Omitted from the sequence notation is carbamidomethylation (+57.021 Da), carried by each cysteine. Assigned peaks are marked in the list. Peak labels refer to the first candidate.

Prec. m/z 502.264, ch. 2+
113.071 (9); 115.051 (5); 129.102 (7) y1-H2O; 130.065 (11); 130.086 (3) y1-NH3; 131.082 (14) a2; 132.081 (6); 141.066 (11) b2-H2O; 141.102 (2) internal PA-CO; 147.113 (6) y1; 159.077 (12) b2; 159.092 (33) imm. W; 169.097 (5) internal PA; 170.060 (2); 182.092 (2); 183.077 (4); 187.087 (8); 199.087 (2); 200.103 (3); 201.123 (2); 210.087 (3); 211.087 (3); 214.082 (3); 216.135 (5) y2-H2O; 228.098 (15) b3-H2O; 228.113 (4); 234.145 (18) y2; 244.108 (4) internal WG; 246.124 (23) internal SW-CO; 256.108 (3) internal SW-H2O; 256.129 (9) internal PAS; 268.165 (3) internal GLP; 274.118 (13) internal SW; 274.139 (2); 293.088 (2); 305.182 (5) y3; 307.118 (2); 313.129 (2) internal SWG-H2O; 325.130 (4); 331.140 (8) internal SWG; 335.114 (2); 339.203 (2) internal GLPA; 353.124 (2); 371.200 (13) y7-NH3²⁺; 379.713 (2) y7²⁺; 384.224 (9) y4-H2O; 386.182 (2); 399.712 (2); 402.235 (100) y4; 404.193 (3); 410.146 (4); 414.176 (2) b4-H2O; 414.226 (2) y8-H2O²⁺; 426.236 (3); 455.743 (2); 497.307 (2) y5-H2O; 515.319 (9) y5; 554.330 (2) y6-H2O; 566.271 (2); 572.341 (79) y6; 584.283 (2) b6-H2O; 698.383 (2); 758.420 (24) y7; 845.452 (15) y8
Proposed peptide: GTSWGLPASK
Posterior probability: 99%
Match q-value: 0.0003 | Source protein: Tenascin-X (TNXB, P22105) | Residues: 825-834 | Species: Homo sapiens | Neutral mass: 1002.513 Da

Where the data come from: Sample source (organism): Homo sapiens. Protease: trypsin. The instrument in this experiment was Q Exactive.